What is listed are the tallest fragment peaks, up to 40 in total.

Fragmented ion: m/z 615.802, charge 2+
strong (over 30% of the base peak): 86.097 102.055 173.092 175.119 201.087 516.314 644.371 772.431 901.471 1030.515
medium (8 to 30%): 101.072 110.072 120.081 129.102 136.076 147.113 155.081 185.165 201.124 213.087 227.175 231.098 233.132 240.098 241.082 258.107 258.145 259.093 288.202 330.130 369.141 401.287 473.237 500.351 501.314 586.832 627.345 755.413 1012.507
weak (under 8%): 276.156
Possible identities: {"AEEEQQDLLR": "firm, 99%"}
Modified residues: none
Calculated monoisotopic mass: 1229.5888 Da
Matched intensity: 77%
Backbone bonds with an ion: 8 of 9
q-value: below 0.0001
Taxon: Myxococcus xanthus
Residues whose order the peaks leave open: A1-E2
Assignments: 175.119 [y1], 288.202 [y2], 401.287 [y3], 516.314 [y4], 644.371 [y5], 772.431 [y6], 901.471 [y7], 1030.515 [y8], 201.087 [b2], 330.130 [b3], 627.345 [y5-NH3], 1012.507 [y8-H2O], 173.092 [a2], 227.175 [int LL], 231.098 [int EE-CO], 240.098 [int EQ-H2O], 241.082 [int EE-H2O], 258.107 [int EQ], 259.093 [int EE], 86.097 [immonium L/I], 101.072 [immonium Q], 102.055 [immonium E]

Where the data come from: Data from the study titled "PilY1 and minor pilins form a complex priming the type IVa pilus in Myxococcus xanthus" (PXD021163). The sample derives from Myxococcus xanthus DK 1622. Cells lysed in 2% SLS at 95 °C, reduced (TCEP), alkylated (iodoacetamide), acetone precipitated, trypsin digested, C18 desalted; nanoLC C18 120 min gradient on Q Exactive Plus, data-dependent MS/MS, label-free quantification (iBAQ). Conditions of this sample: strain: DK1622 derivative. enzyme=trypsin.